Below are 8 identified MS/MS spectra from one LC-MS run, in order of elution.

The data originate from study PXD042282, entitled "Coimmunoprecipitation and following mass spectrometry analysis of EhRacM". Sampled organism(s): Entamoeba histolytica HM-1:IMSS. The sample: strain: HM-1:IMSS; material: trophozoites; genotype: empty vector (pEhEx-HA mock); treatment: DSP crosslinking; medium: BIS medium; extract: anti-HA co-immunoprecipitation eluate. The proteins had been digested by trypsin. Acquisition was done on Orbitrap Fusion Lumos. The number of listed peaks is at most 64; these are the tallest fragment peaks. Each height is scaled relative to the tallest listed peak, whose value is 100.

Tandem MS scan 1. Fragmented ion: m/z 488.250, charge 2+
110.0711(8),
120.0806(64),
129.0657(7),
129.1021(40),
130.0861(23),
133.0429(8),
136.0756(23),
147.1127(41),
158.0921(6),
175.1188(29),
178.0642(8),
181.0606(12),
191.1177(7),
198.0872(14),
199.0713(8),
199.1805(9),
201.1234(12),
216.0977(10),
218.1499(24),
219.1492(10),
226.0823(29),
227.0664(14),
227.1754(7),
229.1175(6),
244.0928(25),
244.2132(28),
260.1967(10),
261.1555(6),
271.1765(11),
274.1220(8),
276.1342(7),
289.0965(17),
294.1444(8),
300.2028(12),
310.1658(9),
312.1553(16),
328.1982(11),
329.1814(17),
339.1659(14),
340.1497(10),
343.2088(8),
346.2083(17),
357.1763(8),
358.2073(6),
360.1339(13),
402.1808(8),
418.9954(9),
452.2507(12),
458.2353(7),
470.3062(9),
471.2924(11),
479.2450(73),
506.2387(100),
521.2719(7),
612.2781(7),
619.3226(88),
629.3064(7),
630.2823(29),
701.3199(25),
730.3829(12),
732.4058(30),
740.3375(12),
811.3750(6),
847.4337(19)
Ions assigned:
147.1127	y1 +K
218.1499	y2 +A
346.2083	y3 +Q
506.2387	y4 +C[Carbamidomethyl]
619.3226	y5 +L
310.1658	y5²⁺
732.4058	y6 +I
847.4337	y7 +D
244.0928	b2 +QD
357.1763	b3 +I
129.1021	y1-H2O
130.0861	y1-NH3
201.1234	y2-NH3
328.1982	y3-H2O
226.0823	b2-H2O
227.0664	b2-NH3
339.1659	b3-H2O
340.1497	b3-NH3
452.2507	b4-H2O
612.2781	b5-H2O
740.3375	b6-H2O
811.3750	b7-H2O
216.0977	a2
329.1814	a3
479.2450	parent-H2O²⁺
199.1805	int(IL-CO)
227.1754	int(IL)
229.1175	int(DI)
274.1220	int(LC[Carbamidomethyl])
289.0965	int(C[Carbamidomethyl]Q)
360.1339	int(C[Carbamidomethyl]QA)
402.1808	int(LC[Carbamidomethyl]Q)
133.0429	imm C(cam)
Sequence: QDILC[Carbamidomethyl]QAK
Match confidence: almost certain
Theoretical neutral mass: 974.4855 Da; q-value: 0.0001; Stretches of unproven order: none

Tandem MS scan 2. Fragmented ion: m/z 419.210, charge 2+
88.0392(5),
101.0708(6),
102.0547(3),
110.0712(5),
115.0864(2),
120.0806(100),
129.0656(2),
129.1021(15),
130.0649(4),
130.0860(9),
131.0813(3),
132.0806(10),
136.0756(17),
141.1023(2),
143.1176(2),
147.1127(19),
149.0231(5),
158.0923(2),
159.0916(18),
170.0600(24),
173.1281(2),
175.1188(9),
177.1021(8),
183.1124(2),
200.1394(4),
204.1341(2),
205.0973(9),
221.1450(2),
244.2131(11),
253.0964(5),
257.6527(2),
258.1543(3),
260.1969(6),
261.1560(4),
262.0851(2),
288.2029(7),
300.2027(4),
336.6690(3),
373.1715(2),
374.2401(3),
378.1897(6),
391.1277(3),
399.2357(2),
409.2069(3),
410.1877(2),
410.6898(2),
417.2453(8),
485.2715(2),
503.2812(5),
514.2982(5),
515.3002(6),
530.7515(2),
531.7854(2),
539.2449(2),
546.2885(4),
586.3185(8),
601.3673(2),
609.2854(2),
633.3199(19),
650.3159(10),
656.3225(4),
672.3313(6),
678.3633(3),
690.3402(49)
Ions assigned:
175.1188	y1 +R
288.2029	y2 +L
417.2453	y3 +E
546.2885	y4 +E
633.3199	y5 +S
690.3402	y6 +G
205.0973	b2 +FG
158.0923	y1-NH3
399.2357	y3-H2O
672.3313	y6-H2O
336.6690	y6-H2O²⁺
177.1021	a2
102.0547	imm E
120.0806	imm F
Sequence: FGSEELR
Match confidence: almost certain
Theoretical neutral mass: 836.4028 Da; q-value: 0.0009; Stretches of unproven order: none

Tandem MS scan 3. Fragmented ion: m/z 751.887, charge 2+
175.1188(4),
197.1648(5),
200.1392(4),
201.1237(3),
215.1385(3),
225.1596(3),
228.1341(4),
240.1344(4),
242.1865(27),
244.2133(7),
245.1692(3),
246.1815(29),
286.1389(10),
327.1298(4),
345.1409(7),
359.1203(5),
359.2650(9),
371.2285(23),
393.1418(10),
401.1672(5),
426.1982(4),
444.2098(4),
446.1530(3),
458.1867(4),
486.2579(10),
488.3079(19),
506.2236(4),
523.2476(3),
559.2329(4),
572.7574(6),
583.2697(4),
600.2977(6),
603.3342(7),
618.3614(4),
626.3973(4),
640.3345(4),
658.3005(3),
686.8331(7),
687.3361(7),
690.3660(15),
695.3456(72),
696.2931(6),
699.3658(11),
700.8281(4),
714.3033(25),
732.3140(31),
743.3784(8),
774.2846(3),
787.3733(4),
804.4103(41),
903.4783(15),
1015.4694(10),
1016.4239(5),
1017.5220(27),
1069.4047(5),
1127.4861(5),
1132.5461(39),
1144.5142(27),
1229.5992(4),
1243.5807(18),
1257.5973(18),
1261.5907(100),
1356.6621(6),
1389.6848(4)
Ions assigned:
246.1815	y2 +VK
359.2650	y3 +L
488.3079	y4 +E
603.3342	y5 +D
690.3660	y6 +S
804.4103	y7 +N
903.4783	y8 +V
1017.5220	y9 +N
1132.5461	y10 +D
1261.5907	y11 +E
1389.6848	y12 +K
695.3456	y12²⁺
242.1865	b2 +IK
371.2285	b3 +E
486.2579	b4 +D
600.2977	b5 +N
699.3658	b6 +V
1015.4694	b9 +NSD
1144.5142	b10 +E
572.7574	b10²⁺
1257.5973	b11 +L
1356.6621	b12 +V
1243.5807	y11-H2O
686.8331	y12-NH3²⁺
225.1596	b2-NH3
583.2697	b5-NH3
1127.4861	b10-NH3
1229.5992	a11
743.3784	parent-NH3²⁺
359.1203	int(EDN)
446.1530	int(NSDE)
458.1867	int(EDNV)
687.3361	y12-NH3²⁺ isotope
Sequence: IKEDNVNSDELVK
Match confidence: almost certain
Theoretical neutral mass: 1501.7624 Da; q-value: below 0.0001; Stretches of unproven order: none

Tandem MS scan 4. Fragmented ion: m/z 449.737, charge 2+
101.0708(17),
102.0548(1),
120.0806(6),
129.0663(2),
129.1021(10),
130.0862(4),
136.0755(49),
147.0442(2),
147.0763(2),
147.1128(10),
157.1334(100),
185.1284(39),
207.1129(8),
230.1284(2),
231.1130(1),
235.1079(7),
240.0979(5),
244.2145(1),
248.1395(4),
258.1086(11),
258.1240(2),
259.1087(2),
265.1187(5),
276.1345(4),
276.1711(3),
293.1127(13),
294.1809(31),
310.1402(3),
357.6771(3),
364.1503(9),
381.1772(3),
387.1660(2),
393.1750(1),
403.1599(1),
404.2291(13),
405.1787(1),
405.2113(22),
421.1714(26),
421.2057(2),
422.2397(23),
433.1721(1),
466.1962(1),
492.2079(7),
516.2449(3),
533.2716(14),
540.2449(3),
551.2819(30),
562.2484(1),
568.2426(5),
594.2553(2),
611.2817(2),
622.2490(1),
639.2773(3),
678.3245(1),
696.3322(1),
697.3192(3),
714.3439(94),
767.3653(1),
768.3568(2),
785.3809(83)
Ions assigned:
147.1128	y1 +K
294.1809	y2 +F
422.2397	y3 +Q
551.2819	y4 +E
714.3439	y5 +Y
357.6771	y5²⁺
785.3809	y6 +A
185.1284	b2 +LA
129.1021	y1-H2O
130.0862	y1-NH3
276.1711	y2-H2O
404.2291	y3-H2O
405.2113	y3-NH3
533.2716	y4-H2O
696.3322	y5-H2O
697.3192	y5-NH3
767.3653	y6-H2O
768.3568	y6-NH3
157.1334	a2
207.1129	int(AY-CO)
235.1079	int(AY)
240.0979	int(EQ-H2O)
248.1395	int(QF-CO)
258.1086	int(EQ)
265.1187	int(YE-CO)
276.1345	int(QF)
293.1127	int(YE)
364.1503	int(AYE)
387.1660	int(EQF-H2O)
403.1599	int(YEQ-H2O)
405.1787	int(EQF)
421.1714	int(YEQ)
492.2079	int(AYEQ)
568.2426	int(YEQF)
101.0708	imm Q
102.0548	imm E
120.0806	imm F
136.0755	imm Y
Sequence: LAYEQFK
Match confidence: almost certain
Theoretical neutral mass: 897.4596 Da; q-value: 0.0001; Stretches of unproven order: none

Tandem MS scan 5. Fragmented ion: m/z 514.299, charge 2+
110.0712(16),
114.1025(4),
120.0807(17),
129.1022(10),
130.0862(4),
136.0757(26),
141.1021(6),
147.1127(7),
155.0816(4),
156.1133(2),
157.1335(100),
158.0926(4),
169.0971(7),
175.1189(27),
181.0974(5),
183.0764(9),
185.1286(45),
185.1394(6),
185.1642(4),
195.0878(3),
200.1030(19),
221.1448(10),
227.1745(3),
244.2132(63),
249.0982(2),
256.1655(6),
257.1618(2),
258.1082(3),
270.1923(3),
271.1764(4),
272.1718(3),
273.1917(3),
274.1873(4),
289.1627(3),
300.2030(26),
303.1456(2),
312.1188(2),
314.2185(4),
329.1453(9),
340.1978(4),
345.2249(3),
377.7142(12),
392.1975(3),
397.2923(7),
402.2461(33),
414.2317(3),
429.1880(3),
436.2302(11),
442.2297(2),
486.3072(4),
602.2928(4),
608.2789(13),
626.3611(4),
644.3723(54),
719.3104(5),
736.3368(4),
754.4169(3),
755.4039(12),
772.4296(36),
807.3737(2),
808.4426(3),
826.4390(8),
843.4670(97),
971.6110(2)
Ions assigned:
175.1189	y1 +R
274.1873	y2 +V
345.2249	y3 +A
402.2461	y4 +G
644.3723	y6 +EI
772.4296	y7 +Q
843.4670	y8 +A
185.1286	b2 +AI
256.1655	b3 +A
158.0926	y1-NH3
257.1618	y2-NH3
755.4039	y7-NH3
377.7142	y7-H2O²⁺
826.4390	y8-NH3
157.1335	a2
200.1030	int(AQ)
258.1082	int(QE)
329.1453	int(AQE)
442.2297	int(IAQE)
Sequence: AIAQEIGAVR
Match confidence: almost certain
Theoretical neutral mass: 1026.5822 Da; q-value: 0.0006; Stretches of unproven order: A1-I2, E5-I6

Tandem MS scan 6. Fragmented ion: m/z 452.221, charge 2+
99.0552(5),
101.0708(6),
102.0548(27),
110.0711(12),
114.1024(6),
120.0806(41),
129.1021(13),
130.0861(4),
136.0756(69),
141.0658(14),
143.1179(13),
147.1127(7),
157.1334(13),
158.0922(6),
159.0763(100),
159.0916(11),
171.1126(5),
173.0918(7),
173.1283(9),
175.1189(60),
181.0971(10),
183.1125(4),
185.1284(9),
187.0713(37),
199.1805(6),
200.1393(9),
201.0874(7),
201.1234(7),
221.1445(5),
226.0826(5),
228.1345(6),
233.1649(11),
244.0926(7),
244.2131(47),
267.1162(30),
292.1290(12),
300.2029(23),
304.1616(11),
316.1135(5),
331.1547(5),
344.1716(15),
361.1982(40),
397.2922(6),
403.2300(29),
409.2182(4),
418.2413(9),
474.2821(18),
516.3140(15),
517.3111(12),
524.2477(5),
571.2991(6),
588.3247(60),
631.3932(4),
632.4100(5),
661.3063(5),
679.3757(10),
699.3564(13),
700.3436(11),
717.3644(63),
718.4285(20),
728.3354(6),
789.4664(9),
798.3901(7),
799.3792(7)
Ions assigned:
175.1189	y1 +R
361.1982	y2 +W
474.2821	y3 +I
588.3247	y4 +N
717.3644	y5 +E
187.0713	b2 +DA
316.1135	b3 +E
158.0922	y1-NH3
344.1716	y2-NH3
571.2991	y4-NH3
699.3564	y5-H2O
700.3436	y5-NH3
159.0763	a2
173.0918	int(AE-CO)
200.1393	int(NI-CO)
201.0874	int(AE)
226.0826	int(EN-H2O)
228.1345	int(NI)
244.0926	int(EN)
102.0548	imm E
159.0916	imm W
Sequence: DAENIWR
Match confidence: almost certain
Theoretical neutral mass: 902.4246 Da; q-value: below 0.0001; Stretches of unproven order: D1-A2

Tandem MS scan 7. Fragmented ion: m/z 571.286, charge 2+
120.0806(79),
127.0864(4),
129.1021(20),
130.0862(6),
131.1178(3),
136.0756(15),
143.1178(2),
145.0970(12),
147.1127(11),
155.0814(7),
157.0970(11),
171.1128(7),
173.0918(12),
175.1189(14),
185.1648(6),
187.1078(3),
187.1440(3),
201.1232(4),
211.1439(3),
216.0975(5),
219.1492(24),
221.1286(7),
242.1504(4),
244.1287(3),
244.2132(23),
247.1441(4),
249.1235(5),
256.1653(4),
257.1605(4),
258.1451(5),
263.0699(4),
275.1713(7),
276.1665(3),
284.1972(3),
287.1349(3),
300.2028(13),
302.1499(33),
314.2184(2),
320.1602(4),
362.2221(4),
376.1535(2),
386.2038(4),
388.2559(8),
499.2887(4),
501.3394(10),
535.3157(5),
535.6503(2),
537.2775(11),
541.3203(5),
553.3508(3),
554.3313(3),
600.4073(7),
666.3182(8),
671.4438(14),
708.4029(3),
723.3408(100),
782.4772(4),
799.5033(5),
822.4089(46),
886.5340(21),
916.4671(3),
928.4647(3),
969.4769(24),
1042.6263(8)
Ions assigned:
175.1189	y1 +R
276.1665	y2 +T
537.2775	y4 +NF
666.3182	y5 +E
723.3408	y6 +G
822.4089	y7 +V
969.4769	y8 +F
173.0918	b2 +AT
320.1602	b3 +F
155.0814	b2-H2O
302.1499	b3-H2O
145.0970	a2
219.1492	int(FV-CO)
221.1286	int(TF-CO)
247.1441	int(FV)
249.1235	int(TF)
120.0806	imm F
Sequence: ATFVGENFTR
Match confidence: almost certain
Theoretical neutral mass: 1140.5564 Da; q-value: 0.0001; Stretches of unproven order: A1-T2, N7-F8
Looks chimeric with: VGVSQAVLLQK (2+, m/z 571.35): y1 147.1127, b2 157.0970, b3 256.1653, y2 275.1713, y3 388.2559, y4 501.3394, y5 600.4073, y6 671.4438, y7 799.5033, y8 886.5340, y10 1042.6263

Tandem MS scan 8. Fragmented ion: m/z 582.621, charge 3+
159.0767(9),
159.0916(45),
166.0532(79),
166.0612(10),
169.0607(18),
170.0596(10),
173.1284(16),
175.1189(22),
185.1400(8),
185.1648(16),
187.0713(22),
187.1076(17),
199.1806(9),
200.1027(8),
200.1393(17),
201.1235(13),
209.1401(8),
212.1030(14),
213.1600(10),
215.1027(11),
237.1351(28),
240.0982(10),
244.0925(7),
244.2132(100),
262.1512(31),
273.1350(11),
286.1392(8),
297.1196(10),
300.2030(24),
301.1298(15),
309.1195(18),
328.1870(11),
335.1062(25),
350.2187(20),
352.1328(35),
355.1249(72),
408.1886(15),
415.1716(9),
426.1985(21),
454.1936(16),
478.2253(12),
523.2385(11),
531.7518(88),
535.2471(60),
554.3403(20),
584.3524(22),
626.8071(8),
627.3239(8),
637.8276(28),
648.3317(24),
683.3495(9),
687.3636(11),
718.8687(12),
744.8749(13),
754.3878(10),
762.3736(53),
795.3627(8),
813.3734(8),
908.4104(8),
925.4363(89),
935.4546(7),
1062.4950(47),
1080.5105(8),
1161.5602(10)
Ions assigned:
175.1189	y1 +R
262.1512	y2 +S
478.2253	y4 +SE
535.2471	y5 +G
648.3317	y6 +L
762.3736	y7 +N
925.4363	y8 +Y
1062.4950	y9 +H
531.7518	y9²⁺
1161.5602	y10 +V
637.8276	y11²⁺ +L
687.3636	y12²⁺ +V
744.8749	y13²⁺ +D
187.0713	b2 +EG
908.4104	y8-NH3
523.2385	y9-NH3²⁺
169.0607	b2-H2O
240.0982	b3-H2O
355.1249	b4-H2O
454.1936	b5-H2O
1080.5105	b10-H2O
159.0767	a2
185.1648	int(VL-CO)
187.1076	int(DV-CO)
209.1401	int(VH-CO)
213.1600	int(VL)
215.1027	int(DV)
237.1351	int(VH)
244.0925	int(GAD)
273.1350	int(HY-CO)
286.1392	int(ADV)
301.1298	int(HY)
328.1870	int(DVL)
350.2187	int(LVH)
415.1716	int(HYN)
Sequence: EGADVLVHYNLGSESR
Match confidence: almost certain
Theoretical neutral mass: 1744.8380 Da; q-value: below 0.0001; Stretches of unproven order: E1-G2, S13-E14